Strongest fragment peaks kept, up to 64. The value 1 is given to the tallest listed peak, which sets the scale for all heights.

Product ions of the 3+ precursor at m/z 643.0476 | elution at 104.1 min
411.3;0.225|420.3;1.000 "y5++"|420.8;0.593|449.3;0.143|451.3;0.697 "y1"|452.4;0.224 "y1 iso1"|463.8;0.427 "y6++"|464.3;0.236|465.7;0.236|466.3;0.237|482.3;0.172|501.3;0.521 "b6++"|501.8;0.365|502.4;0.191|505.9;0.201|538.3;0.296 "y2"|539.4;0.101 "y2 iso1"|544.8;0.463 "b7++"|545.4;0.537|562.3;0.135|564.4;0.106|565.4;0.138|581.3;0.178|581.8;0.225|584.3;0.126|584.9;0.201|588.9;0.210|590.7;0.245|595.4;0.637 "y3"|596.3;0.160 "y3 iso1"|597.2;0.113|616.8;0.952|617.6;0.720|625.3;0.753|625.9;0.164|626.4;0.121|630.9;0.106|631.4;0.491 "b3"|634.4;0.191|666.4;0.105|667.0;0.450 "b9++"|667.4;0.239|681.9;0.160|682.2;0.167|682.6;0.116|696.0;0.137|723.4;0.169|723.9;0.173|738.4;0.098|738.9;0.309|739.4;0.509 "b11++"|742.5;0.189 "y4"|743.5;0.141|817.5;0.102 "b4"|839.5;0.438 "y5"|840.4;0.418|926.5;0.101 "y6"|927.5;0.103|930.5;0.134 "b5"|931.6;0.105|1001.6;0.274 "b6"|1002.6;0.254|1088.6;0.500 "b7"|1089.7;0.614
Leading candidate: [TMTpro]-VLNWLASPFGSK[TMTpro]
Confidence: 99%
Next best: none close
Modifications: a TMTpro tag on the N-terminus and a TMTpro tag on K12
Elemental formula: C79[13C]14H145N17[15N]4O22
Calculated mass: 1926.1224 Da
Matched intensity: 41%
Bonds covered: 9 of 11
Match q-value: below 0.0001
Organism: Streptomyces formicae

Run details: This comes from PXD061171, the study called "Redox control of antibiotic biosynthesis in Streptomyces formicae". The sample was prepared from Streptomyces formicae. Recorded for this sample: material: whole-cell biomass; medium: SFM agar; time: 5 days growth. Digested with trypsin. Mass spectrometer: Orbitrap Eclipse. Fragmentation method: CID. Fragment m/z values are accurate only to about 0.5.